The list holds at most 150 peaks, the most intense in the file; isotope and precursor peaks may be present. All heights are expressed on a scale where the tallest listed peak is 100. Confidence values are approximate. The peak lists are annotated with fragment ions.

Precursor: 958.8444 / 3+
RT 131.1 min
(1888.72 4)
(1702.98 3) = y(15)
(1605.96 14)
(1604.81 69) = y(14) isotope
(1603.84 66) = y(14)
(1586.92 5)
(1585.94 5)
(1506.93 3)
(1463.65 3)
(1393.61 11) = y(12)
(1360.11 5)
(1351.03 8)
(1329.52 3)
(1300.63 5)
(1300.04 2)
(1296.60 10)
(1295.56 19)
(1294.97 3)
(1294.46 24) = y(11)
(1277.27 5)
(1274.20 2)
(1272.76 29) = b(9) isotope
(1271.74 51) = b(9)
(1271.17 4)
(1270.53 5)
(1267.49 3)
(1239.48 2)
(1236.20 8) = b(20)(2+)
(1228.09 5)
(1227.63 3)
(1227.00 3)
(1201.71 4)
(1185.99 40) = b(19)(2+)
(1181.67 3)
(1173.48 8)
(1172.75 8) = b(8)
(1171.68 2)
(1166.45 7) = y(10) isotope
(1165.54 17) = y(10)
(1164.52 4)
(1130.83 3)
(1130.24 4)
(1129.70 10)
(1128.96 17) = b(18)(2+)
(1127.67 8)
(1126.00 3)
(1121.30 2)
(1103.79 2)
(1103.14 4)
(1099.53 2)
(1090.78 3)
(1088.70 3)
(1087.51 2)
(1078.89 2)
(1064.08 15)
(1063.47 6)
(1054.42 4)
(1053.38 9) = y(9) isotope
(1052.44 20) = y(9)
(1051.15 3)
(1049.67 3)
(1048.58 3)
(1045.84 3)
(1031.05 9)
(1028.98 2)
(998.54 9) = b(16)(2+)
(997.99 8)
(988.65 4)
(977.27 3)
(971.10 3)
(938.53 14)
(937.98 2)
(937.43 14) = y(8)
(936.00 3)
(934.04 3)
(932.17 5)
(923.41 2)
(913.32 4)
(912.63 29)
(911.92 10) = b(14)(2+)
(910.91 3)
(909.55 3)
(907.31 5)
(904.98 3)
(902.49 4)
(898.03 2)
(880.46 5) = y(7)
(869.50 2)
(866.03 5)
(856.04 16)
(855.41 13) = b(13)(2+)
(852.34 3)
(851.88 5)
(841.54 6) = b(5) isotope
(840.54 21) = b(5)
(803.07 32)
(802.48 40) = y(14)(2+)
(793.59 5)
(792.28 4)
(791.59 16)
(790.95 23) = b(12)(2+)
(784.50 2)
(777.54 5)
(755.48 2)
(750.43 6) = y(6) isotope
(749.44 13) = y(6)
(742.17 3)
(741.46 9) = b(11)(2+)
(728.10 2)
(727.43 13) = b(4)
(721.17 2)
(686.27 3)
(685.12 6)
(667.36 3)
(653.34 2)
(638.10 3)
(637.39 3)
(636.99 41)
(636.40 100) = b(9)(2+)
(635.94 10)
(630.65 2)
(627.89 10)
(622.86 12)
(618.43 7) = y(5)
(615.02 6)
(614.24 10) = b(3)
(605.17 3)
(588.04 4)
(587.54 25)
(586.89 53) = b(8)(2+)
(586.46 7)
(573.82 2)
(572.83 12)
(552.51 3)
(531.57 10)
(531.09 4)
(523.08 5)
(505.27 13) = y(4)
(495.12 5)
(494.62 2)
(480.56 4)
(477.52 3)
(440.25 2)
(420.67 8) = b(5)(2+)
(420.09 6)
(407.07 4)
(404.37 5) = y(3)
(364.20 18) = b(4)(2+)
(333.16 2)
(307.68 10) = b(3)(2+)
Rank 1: [TMTpro]-DGHLLFGQVPLVEIDGMMLTQTR
ID confidence: 0.99
PTMs: a TMTpro tag on the N-terminus
Chemical formula: C121[13C]7H209N31[15N]2O37S2
Calculated monoisotopic mass: 2873.5104 Da
Mass error: +0.3 ppm
Explained intensity: 55%
Backbone bonds with an ion: 15 of 22
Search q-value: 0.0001
Taxon: Mus musculus
Residues whose order the peaks leave open: D1-H3, F6-Q8, P10-L11, Q21-R23

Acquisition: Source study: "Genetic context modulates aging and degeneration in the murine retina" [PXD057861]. Sample species: Mus musculus. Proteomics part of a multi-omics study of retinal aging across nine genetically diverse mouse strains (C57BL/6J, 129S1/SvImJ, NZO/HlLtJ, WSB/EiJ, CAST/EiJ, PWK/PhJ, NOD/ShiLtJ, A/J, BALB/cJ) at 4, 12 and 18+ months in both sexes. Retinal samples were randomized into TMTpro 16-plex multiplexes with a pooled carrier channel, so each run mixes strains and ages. Sample conditions: material: retina; mixed conditions: nine mouse strains at 4, 12 and 18 months, both sexes, plus pooled carrier channel. The digest was prepared with trypsin. Run on Orbitrap Eclipse, fragmented with CID. MS2 resolution: low (0.5 m/z tolerance).